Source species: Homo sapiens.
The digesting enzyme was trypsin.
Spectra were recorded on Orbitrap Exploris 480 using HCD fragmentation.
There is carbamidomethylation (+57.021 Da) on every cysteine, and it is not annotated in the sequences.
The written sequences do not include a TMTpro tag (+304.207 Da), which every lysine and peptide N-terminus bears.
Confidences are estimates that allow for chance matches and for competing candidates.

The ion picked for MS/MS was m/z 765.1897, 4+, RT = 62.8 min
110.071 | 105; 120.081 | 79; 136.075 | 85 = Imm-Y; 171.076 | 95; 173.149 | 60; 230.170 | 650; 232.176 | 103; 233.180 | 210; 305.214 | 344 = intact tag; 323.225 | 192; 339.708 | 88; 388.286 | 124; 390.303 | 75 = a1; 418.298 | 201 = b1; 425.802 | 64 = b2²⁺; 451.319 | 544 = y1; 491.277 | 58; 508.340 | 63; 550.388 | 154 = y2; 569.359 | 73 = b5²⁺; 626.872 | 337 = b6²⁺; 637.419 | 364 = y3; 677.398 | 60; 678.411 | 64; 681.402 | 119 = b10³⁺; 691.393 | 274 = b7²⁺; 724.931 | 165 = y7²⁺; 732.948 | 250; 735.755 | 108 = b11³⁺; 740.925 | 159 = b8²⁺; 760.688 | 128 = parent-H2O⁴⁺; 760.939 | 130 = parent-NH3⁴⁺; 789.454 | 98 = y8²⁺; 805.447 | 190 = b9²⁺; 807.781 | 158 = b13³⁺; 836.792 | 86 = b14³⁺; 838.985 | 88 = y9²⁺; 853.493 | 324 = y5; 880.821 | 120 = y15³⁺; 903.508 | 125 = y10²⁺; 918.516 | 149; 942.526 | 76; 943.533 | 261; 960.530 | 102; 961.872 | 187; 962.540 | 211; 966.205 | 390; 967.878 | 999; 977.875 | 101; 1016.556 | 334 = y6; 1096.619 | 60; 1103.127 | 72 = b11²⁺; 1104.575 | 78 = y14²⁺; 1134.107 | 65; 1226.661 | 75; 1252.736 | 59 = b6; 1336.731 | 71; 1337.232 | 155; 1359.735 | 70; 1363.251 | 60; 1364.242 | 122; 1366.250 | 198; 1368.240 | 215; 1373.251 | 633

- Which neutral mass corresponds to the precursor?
  3056.730 Da, where the mass equals 4 times (m/z − 1.00728).

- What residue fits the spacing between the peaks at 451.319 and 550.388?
  The two peaks differ by 99.069; this matches valine (V), residue mass 99.068.

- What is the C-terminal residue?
  The residue is lysine (K).

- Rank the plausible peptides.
  LKGTEDEVEKYSESVK [0.99]

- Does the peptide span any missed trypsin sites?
  n = 2; after K2 and K10.

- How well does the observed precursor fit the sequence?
  The calculated m/z is 765.1920, so the error is -3.0 ppm.